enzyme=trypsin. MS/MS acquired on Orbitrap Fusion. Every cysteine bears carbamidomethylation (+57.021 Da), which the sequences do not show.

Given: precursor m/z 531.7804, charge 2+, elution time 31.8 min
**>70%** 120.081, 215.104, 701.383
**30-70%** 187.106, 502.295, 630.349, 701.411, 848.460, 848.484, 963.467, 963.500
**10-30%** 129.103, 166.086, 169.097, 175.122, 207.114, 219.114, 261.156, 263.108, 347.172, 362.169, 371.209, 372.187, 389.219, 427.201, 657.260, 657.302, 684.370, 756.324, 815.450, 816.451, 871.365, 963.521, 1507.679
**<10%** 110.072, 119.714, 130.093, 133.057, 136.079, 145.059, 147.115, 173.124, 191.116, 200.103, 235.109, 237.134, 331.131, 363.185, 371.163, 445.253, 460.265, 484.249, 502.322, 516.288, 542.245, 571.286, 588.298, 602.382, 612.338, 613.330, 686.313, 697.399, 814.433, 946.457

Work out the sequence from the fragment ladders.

The neutral mass of the precursor (m/z 531.7804, 2+) is 1061.546 Da.

Start at 19.018 (water plus a proton) and follow the y series from the C-terminus:
y1 147.115: +128.097 = K
y2 261.156: +114.041 = N
y3 389.219: +128.063 = Q
y4 502.295: +113.076 = L/I
y5 630.349: +128.054 = Q
y6 701.383: +71.034 = A
y7 848.460: +147.077 = F
y8 963.500: +115.040 = D
From the final y ion to the full peptide (MH+): 99.05 = V

For the b series, read from the N-terminus and start from a proton (1.007):
b2 215.104: +214.097 = a gap consistent with D + V
b3 362.169: +147.065 = F

With a calculated mass of 1061.551 Da, VDFAQLQNK is the matched peptide. The mass differences alone cannot distinguish L from I.

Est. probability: 99%
Interpreted peaks: {"y1": 147.12, "y2": 261.16, "y3": 389.22, "y4": 502.30, "y5": 630.35, "y6": 701.38, "y7": 848.46, "y8": 963.50, "b2": 215.10, "b3": 362.17, "y1-18": 129.10, "y3-17": 372.19, "y5-17": 613.33, "y6-17": 684.37, "y8-17": 946.46, "a2": 187.11, "internal FA-28": 191.12, "internal AQ": 200.10, "internal FA": 219.11, "internal FAQ": 347.17, "internal QLQN": 484.25, "imm. F": 120.08}